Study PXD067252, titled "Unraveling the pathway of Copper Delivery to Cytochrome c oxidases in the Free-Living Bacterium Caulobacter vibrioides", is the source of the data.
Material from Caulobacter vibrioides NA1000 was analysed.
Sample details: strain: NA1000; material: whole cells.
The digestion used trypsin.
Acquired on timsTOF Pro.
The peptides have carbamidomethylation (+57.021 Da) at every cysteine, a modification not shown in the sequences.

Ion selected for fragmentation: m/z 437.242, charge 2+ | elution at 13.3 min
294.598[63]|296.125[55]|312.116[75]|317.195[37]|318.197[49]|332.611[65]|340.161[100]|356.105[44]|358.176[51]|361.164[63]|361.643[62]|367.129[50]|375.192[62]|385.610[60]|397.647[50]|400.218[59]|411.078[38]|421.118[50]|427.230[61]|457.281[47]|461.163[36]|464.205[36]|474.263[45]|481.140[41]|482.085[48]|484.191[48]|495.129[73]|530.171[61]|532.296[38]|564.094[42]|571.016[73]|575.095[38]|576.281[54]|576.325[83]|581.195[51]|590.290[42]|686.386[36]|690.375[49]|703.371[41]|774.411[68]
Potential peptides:
1. VAQTVAER - 98%
Intensity explained: 15% | Observed mass: 872.469 Da | Order not fixed by the main ion series: Q3-T4, A6-R8
Assignments: y3 375.192, y4 474.263, y6 703.371, y7 774.411, b4 400.218, y3-NH3 358.176